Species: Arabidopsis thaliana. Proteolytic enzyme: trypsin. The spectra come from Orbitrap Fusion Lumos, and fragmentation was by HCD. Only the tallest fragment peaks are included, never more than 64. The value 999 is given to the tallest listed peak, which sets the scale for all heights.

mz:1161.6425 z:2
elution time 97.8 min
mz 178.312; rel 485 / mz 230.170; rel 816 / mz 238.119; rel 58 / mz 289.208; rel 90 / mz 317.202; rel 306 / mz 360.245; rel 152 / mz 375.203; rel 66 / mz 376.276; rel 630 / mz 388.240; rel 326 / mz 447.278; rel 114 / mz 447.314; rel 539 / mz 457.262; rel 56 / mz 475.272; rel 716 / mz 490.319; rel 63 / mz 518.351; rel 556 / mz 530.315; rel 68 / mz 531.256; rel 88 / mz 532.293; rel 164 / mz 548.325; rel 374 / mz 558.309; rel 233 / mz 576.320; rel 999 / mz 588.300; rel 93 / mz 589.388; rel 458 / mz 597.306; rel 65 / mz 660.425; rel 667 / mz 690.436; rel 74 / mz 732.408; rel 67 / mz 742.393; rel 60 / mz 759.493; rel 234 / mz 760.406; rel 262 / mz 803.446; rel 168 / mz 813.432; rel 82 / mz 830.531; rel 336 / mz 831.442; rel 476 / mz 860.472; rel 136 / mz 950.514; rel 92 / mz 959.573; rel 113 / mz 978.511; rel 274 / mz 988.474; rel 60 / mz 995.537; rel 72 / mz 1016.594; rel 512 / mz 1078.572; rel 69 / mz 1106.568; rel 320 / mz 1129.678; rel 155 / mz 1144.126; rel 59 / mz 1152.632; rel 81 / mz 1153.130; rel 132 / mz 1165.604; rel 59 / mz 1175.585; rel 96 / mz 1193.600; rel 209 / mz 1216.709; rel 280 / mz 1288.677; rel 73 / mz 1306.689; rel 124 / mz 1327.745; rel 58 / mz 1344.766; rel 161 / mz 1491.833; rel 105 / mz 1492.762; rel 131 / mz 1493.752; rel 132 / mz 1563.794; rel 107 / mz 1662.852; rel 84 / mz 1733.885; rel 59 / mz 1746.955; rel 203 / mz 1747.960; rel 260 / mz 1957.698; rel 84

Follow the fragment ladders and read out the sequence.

Precursor: m/z 1161.6425; charge: 2+; neutral mass: 2321.270 Da.

y-ion ladder, read starting at the C-terminus, from H2O plus a proton (19.018):
y1 376.276: +357.258 = K(+229.16)
y2 447.314: +71.038 = A
y3 518.351: +71.037 = A
y4 589.388: +71.037 = A
y5 660.425: +71.037 = A
y6 759.493: +99.068 = V
y7 830.531: +71.038 = A
y8 959.573: +129.042 = E
y9 1016.594: +57.021 = G
y10 1129.678: +113.084 = L/I
y11 1216.709: +87.031 = S
y12 1344.766: +128.057 = Q
y13 1491.833: +147.067 = F
y ion 1746.955: +255.122 = a gap, left open
Delta (MH+ - last y): 575.32 = a gap, left open

Starting from a proton (1.007), the b series reads from the N-terminus:
b1 317.202: +316.195 = S with the terminal +229.16
b2 388.240: +71.038 = A
b3 475.272: +87.032 = S
b4 576.320: +101.048 = T
b6 760.406: +184.086 = a mass that would fit P + S
b7 831.442: +71.036 = A
b8 978.511: +147.069 = F
b9 1106.568: +128.057 = Q
b10 1193.600: +87.032 = S
b11 1306.689: +113.089 = L/I
b ion 1492.762: +186.073 = a mass that would fit W, or A + D, or E + G
b ion 1563.794: +71.032 = A
b ion 1662.852: +99.058 = V
b ion 1733.885: +71.033 = A

Reading, N- to C-terminus: (tmt)-SAST{184.086}AFQSLGEAVAAAAK(tmt) (unresolved stretches are given as masses). Mass does not tell L from I, so L stands for either.

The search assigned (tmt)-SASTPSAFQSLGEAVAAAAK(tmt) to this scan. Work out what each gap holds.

184.086 = PS (calculated 184.085)
The peptide's calculated mass is 2321.263 Da.

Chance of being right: 0.99
Identified fragments:
| m/z | ion |
|---|---|
| 230.170 | cleaved tag |
| 289.208 | a1 |
| 317.202 | b1 |
| 360.245 | a2 |
| 376.276 | y1 |
| 388.240 | b2 |
| 447.278 | a3 |
| 447.314 | y2 |
| 457.262 | b3-H2O |
| 475.272 | b3 |
| 518.351 | y3 |
| 531.256 | PSAFQ internal |
| 548.325 | a4 |
| 558.309 | b4-H2O |
| 576.320 | b4 |
| 589.388 | y4 |
| 660.425 | y5 |
| 732.408 | a6 |
| 742.393 | b6-H2O |
| 759.493 | y6 |
| 760.406 | b6 |
| 803.446 | a7 |
| 813.432 | b7-H2O |
| 830.531 | y7 |
| 831.442 | b7 |
| 950.514 | a8 |
| 959.573 | y8 |
| 978.511 | b8 |
| 1016.594 | y9 |
| 1078.572 | a9 |
| 1106.568 | b9 |
| 1129.678 | y10 |
| 1152.632 | precursor-H2O(2+) |
| 1153.130 | precursor-NH3(2+) |
| 1165.604 | a10 |
| 1175.585 | b10-H2O |
| 1193.600 | b10 |
| 1216.709 | y11 |
| 1288.677 | b11-H2O |
| 1306.689 | b11 |
| 1327.745 | y12-NH3 |
| 1344.766 | y12 |
| 1491.833 | y13 |
| 1492.762 | b13 |
| 1563.794 | b14 |
| 1662.852 | b15 |
| 1733.885 | b16 |
| 1746.955 | y16 |
| 1747.960 | y16 isotope |